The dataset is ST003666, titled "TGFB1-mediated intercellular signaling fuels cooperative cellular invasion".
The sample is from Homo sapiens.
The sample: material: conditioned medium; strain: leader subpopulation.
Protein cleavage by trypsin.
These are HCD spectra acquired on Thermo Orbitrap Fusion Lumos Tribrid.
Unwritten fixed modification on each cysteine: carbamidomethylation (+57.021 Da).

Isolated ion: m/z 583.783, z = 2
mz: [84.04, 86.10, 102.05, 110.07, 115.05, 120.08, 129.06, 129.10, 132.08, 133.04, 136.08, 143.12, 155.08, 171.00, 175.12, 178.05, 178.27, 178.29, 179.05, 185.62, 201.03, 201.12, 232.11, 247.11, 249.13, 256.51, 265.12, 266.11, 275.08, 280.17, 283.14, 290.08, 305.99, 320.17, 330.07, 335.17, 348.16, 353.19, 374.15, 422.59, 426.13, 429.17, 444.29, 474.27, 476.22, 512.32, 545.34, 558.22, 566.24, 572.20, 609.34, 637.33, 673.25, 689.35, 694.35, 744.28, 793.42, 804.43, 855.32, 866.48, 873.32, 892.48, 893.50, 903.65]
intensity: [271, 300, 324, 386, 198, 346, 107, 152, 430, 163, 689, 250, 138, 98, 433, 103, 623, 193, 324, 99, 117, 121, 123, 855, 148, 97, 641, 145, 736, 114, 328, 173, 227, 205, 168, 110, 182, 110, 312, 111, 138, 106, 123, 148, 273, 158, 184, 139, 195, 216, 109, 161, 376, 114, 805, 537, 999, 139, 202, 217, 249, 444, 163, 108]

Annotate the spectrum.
{"y1": 175.12, "y4": 474.27, "y5": 637.33, "y6": 694.35, "y7": 793.42, "y8": 892.48, "b2": 275.08, "b3": 374.15, "immonium E-H2O": 84.04, "immonium L/I": 86.10, "immonium E": 102.05, "immonium C(cam)": 133.04, "immonium Y": 136.08}

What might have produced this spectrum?
NCVVGYIGER (99%)

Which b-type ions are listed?
b2 and b3.

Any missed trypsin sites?
The peptide contains none.

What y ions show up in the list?
y1, y4, y5, y6, y7 and y8.